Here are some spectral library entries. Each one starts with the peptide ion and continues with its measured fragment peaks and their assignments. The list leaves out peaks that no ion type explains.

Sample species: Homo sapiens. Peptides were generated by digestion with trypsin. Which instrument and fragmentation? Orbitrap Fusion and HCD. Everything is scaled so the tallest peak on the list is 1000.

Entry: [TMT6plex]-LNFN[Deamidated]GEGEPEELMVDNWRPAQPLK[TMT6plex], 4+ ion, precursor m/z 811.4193
> 102.055	81 [imm(E)]
> 187.072	77 [GE internal]
> 199.108	140 [EP-CO internal]
> 227.103	281 [EP internal]
> 230.170	120 [whole tag]
> 343.255	60 [b1]
> 356.145	424 [EPE internal]
> 376.276	161 [y1]
> 457.298	122 [b2]
> 469.229	95 [PEEL internal]
> 519.835	75 [y7++]
> 586.413	217 [y3]
> 604.366	116 [b3]
> 612.876	96 [y8++]
> 669.897	304 [y9++]
> 719.394	288 [b4]
> 727.410	441 [y10++]
> 776.415	148 [b5]
> 776.945	553 [y11++]
> 842.465	632 [y12++]
> 882.561	124 [y6]
> 899.007	256 [y13++]
> 905.458	241 [b6]
> 962.480	217 [b7]
> 963.535	228 [y14++]
> 1028.050	120 [y15++]
> 1063.527	193 [a8]
> 1076.576	357 [y16++]
> 1091.521	1000 [b8]
> 1446.656	75 [b11]
Certainty: very strong

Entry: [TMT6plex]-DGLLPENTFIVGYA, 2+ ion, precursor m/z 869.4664
> 120.081	327 [imm(F)]
> 136.076	210 [imm(Y)]
> 227.102	80 [PE internal]
> 230.170	170 [whole tag]
> 253.117	97 [y2]
> 341.145	119 [PEN internal]
> 442.193	67 [PENT internal]
> 515.301	163 [b3]
> 628.387	1000 [b4]
> 854.482	273 [b6]
> 968.523	160 [b7]
> 1051.564	260 [b8-H2O]
> 1069.573	303 [b8]
> 1216.641	291 [b9]
> 1329.719	90 [b10]
Certainty: very strong

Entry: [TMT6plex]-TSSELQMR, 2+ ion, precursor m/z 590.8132
> 158.092	178 [y1-NH3]
> 175.119	585 [y1]
> 230.170	581 [whole tag]
> 289.133	263 [y2-NH3]
> 331.217	208 [b1]
> 418.250	96 [b2]
> 505.282	120 [b3]
> 547.303	354 [y4]
> 581.809	418 [parent-H2O++]
> 606.332	123 [a4]
> 634.324	1000 [b4]
> 719.412	101 [a5]
> 747.409	698 [b5]
> 763.378	125 [y6]
> 850.410	433 [y7]
> 875.467	794 [b6]
> 1006.501	202 [b7]
Certainty: very strong

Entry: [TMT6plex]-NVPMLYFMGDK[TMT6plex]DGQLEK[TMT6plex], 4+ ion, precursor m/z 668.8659
> 120.081	456 [imm(F)]
> 136.076	717 [imm(Y)]
> 230.170	174 [whole tag]
> 344.213	88 [b1]
> 376.276	392 [y1]
> 443.282	406 [b2]
> 505.318	355 [y2]
> 618.403	254 [y3]
> 638.388	233 [y7++]
> 643.380	65 [a4]
> 645.339	82 [GDK[TMT6plex]D internal]
> 671.376	776 [b4]
> 695.901	97 [y8++]
> 715.405	63 [y9-H2O++]
> 715.902	84 [y9-NH3++]
> 724.412	891 [y9++]
> 756.465	131 [a5]
> 781.425	64 [y10-NH3++]
> 784.460	1000 [b5]
> 789.933	680 [y10++]
> 803.484	146 [y5]
> 863.467	515 [y11++]
> 918.510	72 [y6]
> 919.524	83 [a6]
> 944.999	224 [y12++]
> 947.523	525 [b6]
> 1094.591	123 [b7]
Certainty: very strong

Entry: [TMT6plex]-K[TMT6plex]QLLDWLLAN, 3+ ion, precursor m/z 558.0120
> 133.061	372 [y1]
> 159.092	60 [imm(W)]
> 185.128	30 [LA internal]
> 187.071	125 [y2-NH3]
> 204.098	183 [y2]
> 230.170	30 [whole tag]
> 414.790	38 [b3++]
> 471.331	66 [b4++]
> 528.844	1000 [b5++]
> 621.884	973 [b6++]
> 678.426	917 [b7++]
> 734.969	228 [b8++]
> 770.489	32 [b9++]
> 1056.682	45 [b5]
> 1242.765	32 [b6]
Certainty: very strong